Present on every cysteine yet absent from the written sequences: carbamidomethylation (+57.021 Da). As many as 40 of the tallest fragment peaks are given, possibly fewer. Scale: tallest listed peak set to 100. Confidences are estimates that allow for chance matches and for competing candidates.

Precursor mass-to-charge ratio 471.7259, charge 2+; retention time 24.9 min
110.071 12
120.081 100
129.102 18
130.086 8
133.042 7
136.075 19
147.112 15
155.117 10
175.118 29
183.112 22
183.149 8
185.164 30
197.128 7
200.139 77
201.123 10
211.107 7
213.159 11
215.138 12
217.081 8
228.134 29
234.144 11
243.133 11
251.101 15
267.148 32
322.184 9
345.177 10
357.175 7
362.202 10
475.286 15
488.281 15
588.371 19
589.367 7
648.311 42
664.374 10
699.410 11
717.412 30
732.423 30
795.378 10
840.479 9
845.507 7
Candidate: FFCAIER (90%)
Mods: only the fixed ones; Formula: C43H63N11O11S; Monoisotopic mass: 941.4429 Da; Error: -6.0 ppm; Explained intensity: 31%; Backbone bonds with an ion: 4 of 6; Neutral mass: 941.437 Da; Order not fixed by the main ion series: A4-E6
Fragment annotation: {"175.118": "y1", "488.281": "y4", "648.311": "y5", "795.378": "y6", "267.148": "a2", "120.081": "F immonium", "133.042": "C(cam) immonium"}

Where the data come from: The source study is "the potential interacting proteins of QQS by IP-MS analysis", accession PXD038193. The specimen is from Arabidopsis thaliana. Experimental condition: material: anthers; time: flower stage 12-15; genotype: QQS overexpression (35S:QQS-Flag); extract: anti-FLAG immunoprecipitation. Digestion: trypsin. Acquisition details: instrument LTQ, fragmentation HCD.